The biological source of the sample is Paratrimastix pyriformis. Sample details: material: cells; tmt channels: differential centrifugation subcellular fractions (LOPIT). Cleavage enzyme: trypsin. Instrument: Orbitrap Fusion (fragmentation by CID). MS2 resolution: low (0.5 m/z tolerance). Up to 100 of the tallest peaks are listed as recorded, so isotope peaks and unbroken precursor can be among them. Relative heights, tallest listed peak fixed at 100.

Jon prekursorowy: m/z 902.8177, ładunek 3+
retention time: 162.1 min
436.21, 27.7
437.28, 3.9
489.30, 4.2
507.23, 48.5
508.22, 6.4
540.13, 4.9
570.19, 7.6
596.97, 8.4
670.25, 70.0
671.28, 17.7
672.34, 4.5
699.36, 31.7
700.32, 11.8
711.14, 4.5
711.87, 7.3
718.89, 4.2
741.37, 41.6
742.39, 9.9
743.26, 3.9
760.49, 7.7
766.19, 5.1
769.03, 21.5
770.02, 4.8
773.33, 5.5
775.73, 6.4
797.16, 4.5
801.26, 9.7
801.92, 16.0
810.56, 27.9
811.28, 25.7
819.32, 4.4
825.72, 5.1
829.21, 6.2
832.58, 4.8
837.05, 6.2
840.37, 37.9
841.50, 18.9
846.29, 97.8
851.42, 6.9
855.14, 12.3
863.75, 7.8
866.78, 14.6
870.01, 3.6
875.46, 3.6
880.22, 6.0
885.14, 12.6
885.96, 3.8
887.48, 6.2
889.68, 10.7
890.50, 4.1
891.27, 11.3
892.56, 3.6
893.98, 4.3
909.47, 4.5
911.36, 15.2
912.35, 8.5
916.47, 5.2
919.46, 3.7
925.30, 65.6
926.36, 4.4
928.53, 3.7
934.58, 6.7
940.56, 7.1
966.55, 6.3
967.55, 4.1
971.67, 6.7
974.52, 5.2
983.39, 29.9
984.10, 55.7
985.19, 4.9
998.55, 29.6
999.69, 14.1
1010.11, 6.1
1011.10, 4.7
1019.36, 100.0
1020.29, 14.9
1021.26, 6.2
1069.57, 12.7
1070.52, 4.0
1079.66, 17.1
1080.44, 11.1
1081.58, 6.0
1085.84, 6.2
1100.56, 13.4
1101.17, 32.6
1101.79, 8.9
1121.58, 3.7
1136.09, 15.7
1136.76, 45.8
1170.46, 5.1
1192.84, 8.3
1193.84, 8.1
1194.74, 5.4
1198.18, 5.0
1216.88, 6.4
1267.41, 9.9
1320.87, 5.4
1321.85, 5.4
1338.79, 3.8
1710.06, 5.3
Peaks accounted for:
436.21,y3
507.23,y4
670.25,y5
741.37,y6
840.37,y7
911.36,y8
998.55,y9
1170.46,y11
699.36,b5
909.47,b7
966.55,b8
1079.66,b9
1192.84,b10
596.97,b10++
1320.87,b11
769.03,b13++
855.14,b15++
983.39,b18++
1019.36,b19++
1100.56,b20++
1136.09,b21++
489.30,y4-H2O
810.56,b14-H2O++
846.29,b15-H2O++
889.68,b16-H2O++
925.30,b17-H2O++
974.52,b18-H2O++
1010.11,b19-H2O++
437.28,y3 isotope
508.22,y4 isotope
671.28,y5 isotope
700.32,b5 isotope
742.39,y6 isotope
841.50,y7 isotope
912.35,y8 isotope
967.55,b8 isotope
999.69,y9 isotope
1321.85,b11 isotope
Suggested sequence: (tmt)-IGGLEPLGLLQDTTASAVAYAC(cam)TR (99%)
PTMs: a TMT 6/10/11-plex tag on the N-terminus and carbamidomethylation on C22
Formula: C115[13C]4H197N30[15N]O38S
Calculated mass: 2705.4261 Da
Mass error: +1.9 ppm
Protein: Heat shock 70 kDa protein 14 (PAPYR_6858, A0ABQ8UEE5)
Location: 186-209
Organism: Paratrimastix pyriformis
Stretches of unproven order: I1-E5, P6-L7, D12-T13, T14-A15, C22-R24